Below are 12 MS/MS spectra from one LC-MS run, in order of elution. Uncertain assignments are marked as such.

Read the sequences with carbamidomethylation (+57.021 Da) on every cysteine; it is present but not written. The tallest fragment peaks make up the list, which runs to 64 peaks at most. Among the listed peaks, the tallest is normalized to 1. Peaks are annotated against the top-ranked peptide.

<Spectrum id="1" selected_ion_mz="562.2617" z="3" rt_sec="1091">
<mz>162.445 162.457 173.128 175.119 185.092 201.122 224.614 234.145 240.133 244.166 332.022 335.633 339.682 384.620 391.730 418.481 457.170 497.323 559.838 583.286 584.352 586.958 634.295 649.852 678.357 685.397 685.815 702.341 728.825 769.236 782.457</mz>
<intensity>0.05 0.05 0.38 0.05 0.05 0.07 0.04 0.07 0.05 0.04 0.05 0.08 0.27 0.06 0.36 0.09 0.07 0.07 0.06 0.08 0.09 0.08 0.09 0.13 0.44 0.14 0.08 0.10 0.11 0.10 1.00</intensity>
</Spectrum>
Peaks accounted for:
* 244.17 = y2
* 497.32 = y4
* 584.35 = y5
* 685.40 = y6
* 782.46 = y7
* 391.73 = y7++
Putative peptide: EGDHS[Phospho]PTVPTSPRPK
Assignment confidence: 85%
Alternative assignments: EGDHSPT[Phospho]VPTSPRPK, 5%
Localization is not certain.
Modifications: phosphorylation on S5 | From protein: Helicase SRCAP-like isoform X1 (LOC113056174, A0A6P6L4D5) | Observed mass: 1683.763 Da

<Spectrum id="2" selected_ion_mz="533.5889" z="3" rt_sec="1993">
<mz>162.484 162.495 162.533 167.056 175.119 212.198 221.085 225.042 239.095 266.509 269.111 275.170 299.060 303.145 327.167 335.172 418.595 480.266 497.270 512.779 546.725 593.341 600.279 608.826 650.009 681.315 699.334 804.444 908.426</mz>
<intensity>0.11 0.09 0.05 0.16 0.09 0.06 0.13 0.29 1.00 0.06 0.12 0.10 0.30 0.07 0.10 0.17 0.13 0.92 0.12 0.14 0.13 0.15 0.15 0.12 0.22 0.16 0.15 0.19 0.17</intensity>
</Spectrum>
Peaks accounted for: no assignments
Putative peptide: not identified
Observed mass: 1597.745 Da

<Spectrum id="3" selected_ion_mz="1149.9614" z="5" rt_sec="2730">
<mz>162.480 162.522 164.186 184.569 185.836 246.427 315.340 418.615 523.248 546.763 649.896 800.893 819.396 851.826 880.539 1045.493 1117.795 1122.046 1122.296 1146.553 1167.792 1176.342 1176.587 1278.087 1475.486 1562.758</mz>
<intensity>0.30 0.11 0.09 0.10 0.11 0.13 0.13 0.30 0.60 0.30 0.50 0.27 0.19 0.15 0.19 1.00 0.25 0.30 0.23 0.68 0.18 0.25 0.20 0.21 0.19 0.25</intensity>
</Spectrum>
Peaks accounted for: no assignments
Putative peptide: no reliable match
Observed mass: 5744.771 Da

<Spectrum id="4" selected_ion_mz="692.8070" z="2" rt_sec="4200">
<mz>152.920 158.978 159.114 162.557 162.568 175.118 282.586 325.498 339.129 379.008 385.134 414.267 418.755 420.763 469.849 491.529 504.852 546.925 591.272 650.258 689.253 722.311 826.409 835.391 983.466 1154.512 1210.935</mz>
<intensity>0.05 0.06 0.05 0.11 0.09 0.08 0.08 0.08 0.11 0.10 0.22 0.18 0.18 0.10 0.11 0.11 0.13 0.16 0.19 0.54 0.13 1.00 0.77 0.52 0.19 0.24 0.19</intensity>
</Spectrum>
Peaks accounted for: no assignments
Putative peptide: no reliable match
Observed mass: 1383.599 Da

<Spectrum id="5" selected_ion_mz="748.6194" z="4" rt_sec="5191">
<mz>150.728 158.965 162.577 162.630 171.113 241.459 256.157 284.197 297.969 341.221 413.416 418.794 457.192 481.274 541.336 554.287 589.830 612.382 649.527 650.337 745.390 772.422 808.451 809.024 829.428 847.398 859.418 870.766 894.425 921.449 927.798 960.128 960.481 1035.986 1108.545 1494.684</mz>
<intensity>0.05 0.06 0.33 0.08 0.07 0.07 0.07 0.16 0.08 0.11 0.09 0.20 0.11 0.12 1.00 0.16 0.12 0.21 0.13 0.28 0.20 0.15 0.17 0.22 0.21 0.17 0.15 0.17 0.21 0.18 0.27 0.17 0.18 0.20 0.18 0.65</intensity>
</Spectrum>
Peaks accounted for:
* 541.34 = y5
* 894.43 = y16++
* 809.02 = y22+++
* 960.13 = y27+++
* 171.11 = b2
* 284.20 = b3
* 481.27 = b10++
* 745.39 = y14-H3PO4++
* 341.22 = GIAV internal
Putative peptide: LGIAVIHGEAQDAESDLVDGRHS[Phospho]PPTVK
Assignment confidence: 65%
Alternative assignments: LGIAVIHGEAQDAES[Phospho]DLVDGRHSPPTVK, 25%
Localization is not certain.
Observed mass: 2990.448 Da

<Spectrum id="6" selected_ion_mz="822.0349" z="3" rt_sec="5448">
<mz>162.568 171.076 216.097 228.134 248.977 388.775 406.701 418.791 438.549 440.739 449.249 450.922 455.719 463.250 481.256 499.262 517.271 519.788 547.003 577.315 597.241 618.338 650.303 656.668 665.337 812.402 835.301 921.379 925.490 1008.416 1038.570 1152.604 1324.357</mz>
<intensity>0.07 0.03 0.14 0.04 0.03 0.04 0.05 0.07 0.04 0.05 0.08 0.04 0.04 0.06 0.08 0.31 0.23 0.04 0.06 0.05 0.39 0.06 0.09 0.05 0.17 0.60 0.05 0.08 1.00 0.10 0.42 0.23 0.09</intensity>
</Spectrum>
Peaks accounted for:
* 597.24 = y5
* 665.34 = b7
* 812.40 = b8
* 406.70 = b8++
* 925.49 = b9
* 463.25 = b9++
* 1038.57 = b10
* 519.79 = b10++
* 1152.60 = b11
* 499.26 = y5-H3PO4
* 618.34 = b12-H2O++
* 216.10 = NT internal
* 228.13 = LN internal
Putative peptide: VAAHTANFLLNTS[Phospho]SGTTTPASS[Phospho]R
Assignment confidence: 10%
Alternative assignments: VAAHTANFLLNTSS[Phospho]GTTTPASS[Phospho]R, 10%; VAAHTANFLLNTS[Phospho]SGTTTPAS[Phospho]SR, 10%; VAAHTANFLLNTSS[Phospho]GTTTPAS[Phospho]SR, 5%
Localization is not certain.
Observed mass: 2463.083 Da

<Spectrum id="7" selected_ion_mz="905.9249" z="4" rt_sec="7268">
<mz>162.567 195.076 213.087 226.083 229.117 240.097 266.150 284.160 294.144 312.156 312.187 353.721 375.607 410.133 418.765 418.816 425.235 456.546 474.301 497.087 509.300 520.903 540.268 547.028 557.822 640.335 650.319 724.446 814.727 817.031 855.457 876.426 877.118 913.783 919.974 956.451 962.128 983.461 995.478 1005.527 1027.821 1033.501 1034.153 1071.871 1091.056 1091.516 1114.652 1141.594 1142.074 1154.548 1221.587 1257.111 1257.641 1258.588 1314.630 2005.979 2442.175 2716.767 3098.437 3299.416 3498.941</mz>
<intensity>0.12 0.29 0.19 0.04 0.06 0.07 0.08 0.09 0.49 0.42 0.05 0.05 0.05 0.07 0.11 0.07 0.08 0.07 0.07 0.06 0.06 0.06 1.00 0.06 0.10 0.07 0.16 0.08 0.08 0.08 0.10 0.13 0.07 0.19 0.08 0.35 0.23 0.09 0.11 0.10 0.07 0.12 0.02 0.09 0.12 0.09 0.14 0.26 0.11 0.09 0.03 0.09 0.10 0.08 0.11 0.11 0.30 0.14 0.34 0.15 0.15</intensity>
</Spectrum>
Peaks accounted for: no assignments
Putative peptide: not identified
Observed mass: 3619.670 Da

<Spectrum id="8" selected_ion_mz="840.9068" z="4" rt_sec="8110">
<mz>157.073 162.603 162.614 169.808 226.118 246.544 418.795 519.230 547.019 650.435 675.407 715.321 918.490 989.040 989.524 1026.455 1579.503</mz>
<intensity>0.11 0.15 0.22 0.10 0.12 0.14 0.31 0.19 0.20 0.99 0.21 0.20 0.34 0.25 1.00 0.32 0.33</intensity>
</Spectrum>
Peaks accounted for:
* 675.41 = y7
* 918.49 = y9
* 989.52 = y10
Putative peptide: RLSNVSSSGSINM[Oxidation]TDS[Phospho]PQLSTLADQVSASLAK
Assignment confidence: 20%
Alternative assignments: RLSNVSSSGS[Phospho]INM[Oxidation]TDSPQLSTLADQVSASLAK, 5%; RLSNVSSS[Phospho]GSINM[Oxidation]TDSPQLSTLADQVSASLAK, 5%; RLSNVSS[Phospho]SGSINM[Oxidation]TDSPQLSTLADQVSASLAK, 5%
Localization is not certain.
Observed mass: 3359.598 Da

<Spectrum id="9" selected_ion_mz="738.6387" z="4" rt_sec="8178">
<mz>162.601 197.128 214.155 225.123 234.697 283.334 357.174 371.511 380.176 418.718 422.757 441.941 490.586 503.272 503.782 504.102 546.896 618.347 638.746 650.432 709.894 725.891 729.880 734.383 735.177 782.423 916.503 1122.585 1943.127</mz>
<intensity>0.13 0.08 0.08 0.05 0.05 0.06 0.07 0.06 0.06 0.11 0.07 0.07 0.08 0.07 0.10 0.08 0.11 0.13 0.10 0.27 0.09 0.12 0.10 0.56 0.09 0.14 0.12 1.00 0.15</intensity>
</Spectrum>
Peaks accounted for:
* 1122.59 = y9
* 618.35 = y10++
* 725.89 = y12++
* 782.42 = y13++
* 357.17 = b3
* 225.12 = b2-NH3
* 214.16 = a2
* 734.38 = precursor-NH3++++
Putative peptide: QLDQLSRLS[Phospho]PGLLSQIPEEVREHVK
Assignment confidence: 50%
Alternative assignments: QLDQLS[Phospho]RLSPGLLSQIPEEVREHVK, 10%
Localization is not certain.
Observed mass: 2950.526 Da

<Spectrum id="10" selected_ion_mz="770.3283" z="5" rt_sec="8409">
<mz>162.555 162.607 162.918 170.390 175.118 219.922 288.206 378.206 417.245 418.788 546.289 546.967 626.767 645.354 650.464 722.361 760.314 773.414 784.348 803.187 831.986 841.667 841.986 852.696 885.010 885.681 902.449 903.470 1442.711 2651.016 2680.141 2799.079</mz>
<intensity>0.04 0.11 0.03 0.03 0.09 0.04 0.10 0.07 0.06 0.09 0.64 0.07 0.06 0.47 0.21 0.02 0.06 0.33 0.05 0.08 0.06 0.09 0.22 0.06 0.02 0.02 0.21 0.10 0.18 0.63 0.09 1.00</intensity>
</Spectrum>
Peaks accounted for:
* 175.12 = y1
* 288.21 = y2
* 417.25 = y3
* 546.29 = y4
* 645.35 = y5
* 773.41 = y6
* 902.45 = y7
* 841.67 = b21+++
* 2799.08 = b23
* 378.21 = y6-H2O++
Putative peptide: S[Phospho]AKDSDDDEEVVHVDRDHFMDEFFEQVEEIR
Assignment confidence: 50%
Alternative assignments: SAKDS[Phospho]DDDEEVVHVDRDHFMDEFFEQVEEIR, 40%
Localization is not certain.
From protein: Syntaxin-1B (LOC113119657, A0A6P6RH79) | Observed mass: 3846.605 Da

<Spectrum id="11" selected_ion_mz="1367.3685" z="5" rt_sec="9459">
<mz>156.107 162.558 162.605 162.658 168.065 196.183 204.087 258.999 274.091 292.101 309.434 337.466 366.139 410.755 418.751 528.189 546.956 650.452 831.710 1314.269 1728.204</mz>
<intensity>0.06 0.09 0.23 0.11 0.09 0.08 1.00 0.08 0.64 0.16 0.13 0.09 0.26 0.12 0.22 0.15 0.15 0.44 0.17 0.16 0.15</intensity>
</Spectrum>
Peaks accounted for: no assignments
Putative peptide: not identified
Observed mass: 6831.806 Da

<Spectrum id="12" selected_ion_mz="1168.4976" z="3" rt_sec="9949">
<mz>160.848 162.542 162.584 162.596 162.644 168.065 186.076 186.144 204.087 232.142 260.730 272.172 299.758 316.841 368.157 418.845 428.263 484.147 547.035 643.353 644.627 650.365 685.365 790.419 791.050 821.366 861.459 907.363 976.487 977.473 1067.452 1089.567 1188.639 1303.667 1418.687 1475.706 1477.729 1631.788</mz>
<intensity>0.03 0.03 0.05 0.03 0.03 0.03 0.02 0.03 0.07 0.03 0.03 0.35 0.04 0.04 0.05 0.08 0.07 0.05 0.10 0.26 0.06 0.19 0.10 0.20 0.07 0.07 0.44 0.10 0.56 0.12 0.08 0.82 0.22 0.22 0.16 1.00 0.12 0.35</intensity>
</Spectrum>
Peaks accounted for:
* 272.17 = y2
* 428.26 = y4
* 643.35 = y6
* 790.42 = y7
* 861.46 = y8
* 976.49 = y9
* 1089.57 = y10
* 1188.64 = y11
* 1303.67 = y12
* 1418.69 = y13
* 1475.71 = y14
* 484.15 = b5
Putative peptide: S[Phospho]TSAGSTPTHT[Phospho]PQDCLAGVGDDVLDAFSQGVPR
Assignment confidence: 15%
Alternative assignments: STS[Phospho]AGSTPTHT[Phospho]PQDCLAGVGDDVLDAFSQGVPR, 15%; S[Phospho]TSAGST[Phospho]PTHTPQDCLAGVGDDVLDAFSQGVPR, 10%; STS[Phospho]AGST[Phospho]PTHTPQDCLAGVGDDVLDAFSQGVPR, 10%
Localization is not certain.
Observed mass: 3502.471 Da

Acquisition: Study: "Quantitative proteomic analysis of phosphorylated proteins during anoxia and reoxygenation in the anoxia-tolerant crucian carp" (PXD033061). The sample under study is from Carassius carassius. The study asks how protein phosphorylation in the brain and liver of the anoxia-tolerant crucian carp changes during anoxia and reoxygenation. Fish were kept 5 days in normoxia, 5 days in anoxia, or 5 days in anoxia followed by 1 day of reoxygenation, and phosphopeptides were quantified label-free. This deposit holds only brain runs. Recorded for this sample: material: brain; extract: phosphopeptides (TiO2 enrichment). The protease here was trypsin. Instrument for these spectra: Q Exactive.